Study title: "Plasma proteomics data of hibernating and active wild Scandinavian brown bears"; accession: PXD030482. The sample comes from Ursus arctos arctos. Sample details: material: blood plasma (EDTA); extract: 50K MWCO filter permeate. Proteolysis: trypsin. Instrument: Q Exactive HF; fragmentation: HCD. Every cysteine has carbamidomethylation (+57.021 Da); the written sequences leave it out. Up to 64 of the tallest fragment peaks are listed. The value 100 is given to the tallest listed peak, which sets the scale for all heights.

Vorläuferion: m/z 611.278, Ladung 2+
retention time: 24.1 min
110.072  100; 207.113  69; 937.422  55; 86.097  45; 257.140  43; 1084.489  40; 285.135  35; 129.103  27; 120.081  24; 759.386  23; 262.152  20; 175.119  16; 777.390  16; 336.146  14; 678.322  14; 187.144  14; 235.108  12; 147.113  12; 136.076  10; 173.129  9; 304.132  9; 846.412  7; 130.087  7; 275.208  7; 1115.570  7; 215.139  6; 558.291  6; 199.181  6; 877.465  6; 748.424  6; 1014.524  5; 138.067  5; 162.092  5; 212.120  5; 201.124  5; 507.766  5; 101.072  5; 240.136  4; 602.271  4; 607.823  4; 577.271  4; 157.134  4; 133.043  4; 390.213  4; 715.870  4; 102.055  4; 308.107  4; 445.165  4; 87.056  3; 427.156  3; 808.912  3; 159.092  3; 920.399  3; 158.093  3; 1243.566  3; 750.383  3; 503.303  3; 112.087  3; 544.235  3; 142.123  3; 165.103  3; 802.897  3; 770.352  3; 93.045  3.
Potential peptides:
1) HFCVTWESR | 99%
Elemental formula: C54H76N16O15S
Calculated mass: 1220.5397 Da
Explained intensity: 56%
Bond coverage: 7 of 8
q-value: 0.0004
What each peak is: 175.119 y_1; 262.152 y_2; 577.271 y_4; 678.322 y_5; 777.390 y_6; 937.422 y_7; 1084.489 y_8; 285.135 b_2; 445.165 b_3; 544.235 b_4; 158.093 y_1-NH3; 759.386 y_6-H2O; 920.399 y_7-NH3; 427.156 b_3-H2O; 257.140 a_2; 602.271 precursor-H2O(2+); 173.129 VT-CO internal; 201.124 VT internal; 308.107 FC internal; 102.055 E immonium; 110.072 H immonium; 112.087 R-NH3 immonium; 120.081 F immonium; 133.043 C(cam) immonium; 159.092 W immonium